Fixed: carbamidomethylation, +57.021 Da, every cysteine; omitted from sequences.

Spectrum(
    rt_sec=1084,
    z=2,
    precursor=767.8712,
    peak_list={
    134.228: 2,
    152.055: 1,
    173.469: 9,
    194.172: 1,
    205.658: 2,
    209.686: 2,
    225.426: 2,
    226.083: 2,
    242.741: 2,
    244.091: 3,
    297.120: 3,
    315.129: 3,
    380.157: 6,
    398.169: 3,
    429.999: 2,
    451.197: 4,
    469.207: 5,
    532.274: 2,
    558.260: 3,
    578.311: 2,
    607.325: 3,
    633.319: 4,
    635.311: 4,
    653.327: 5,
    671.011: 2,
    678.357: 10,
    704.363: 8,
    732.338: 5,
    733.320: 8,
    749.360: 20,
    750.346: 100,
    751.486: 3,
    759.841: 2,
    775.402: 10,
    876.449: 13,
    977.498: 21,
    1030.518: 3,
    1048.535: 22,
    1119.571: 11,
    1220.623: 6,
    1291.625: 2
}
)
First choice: ENATAATTAATADAQK 99%
Formula: C61H103N19O27 | Theoretical neutral mass: 1533.7271 Da | Precursor error: +0.5 ppm | Matched intensity: 38% | Cleavages seen: 10 of 15 | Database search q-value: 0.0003 | Source protein: RNA binding protein (mlo1, B6K2R8) | Position in protein: 137-152 | Taxon: Schizosaccharomyces japonicus | Neutral mass: 1533.728 Da | Order not fixed by the main ion series: E1-N2, A12-K16
Fragment ions: 532.27 = y5 | 633.32 = y6 | 704.36 = y7 | 775.40 = y8 | 876.45 = y9 | 977.50 = y10 | 1048.54 = y11 | 1119.57 = y12 | 1220.62 = y13 | 244.09 = b2 | 315.13 = b3 | 558.26 = b6 | 1030.52 = y11-H2O | 226.08 = b2-H2O | 297.12 = b3-H2O | 398.17 = b4-H2O | 469.21 = b5-H2O

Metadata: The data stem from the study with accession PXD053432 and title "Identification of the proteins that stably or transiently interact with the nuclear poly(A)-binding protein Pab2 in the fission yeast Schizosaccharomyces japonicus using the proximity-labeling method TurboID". Organism(s): Schizosaccharomyces japonicus. Recorded for this sample: material: vegetative cells; genotype: Pab2-TurboID fusion; treatment: bait: Pab2-TurboID proximity labeling; extract: streptavidin enrichment of biotinylated proteins. For digestion, trypsin was used. Measured on Orbitrap Fusion (HCD).